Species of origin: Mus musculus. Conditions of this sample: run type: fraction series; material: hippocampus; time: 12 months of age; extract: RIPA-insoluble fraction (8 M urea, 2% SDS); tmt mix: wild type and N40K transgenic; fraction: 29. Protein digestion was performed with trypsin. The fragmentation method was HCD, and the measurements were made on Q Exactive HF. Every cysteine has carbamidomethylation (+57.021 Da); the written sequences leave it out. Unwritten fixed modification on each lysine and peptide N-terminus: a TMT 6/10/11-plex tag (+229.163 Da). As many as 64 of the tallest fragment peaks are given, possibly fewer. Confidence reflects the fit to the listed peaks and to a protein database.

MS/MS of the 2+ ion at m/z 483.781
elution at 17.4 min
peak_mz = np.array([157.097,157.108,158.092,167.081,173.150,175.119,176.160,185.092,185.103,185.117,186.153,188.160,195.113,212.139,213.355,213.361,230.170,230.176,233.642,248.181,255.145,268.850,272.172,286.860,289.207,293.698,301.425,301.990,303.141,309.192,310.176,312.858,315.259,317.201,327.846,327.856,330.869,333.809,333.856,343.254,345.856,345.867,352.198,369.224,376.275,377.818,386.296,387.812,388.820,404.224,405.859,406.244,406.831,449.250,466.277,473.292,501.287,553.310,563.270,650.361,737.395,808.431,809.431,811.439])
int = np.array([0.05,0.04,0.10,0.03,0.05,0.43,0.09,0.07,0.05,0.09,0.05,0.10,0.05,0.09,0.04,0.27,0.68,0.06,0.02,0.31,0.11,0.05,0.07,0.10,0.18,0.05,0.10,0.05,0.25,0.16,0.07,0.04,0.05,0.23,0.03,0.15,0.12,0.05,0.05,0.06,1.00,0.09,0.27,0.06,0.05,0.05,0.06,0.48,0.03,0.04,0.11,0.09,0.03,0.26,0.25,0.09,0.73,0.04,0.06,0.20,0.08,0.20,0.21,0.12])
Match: SPSPPPR
ID confidence: 99%
Measured neutral mass: 965.547 Da
Fragment assignments:
175.119 → y(1)
272.172 → y(2)
369.224 → y(3)
466.277 → y(4)
233.642 → y(4)(2+)
553.310 → y(5)
650.361 → y(6)
317.201 → b(1)
501.287 → b(3)
157.108 → y(1)-18
158.092 → y(1)-17
255.145 → y(2)-17
352.198 → y(3)-17
449.250 → y(4)-17
289.207 → a(1)
473.292 → a(3)
230.170 → intact tag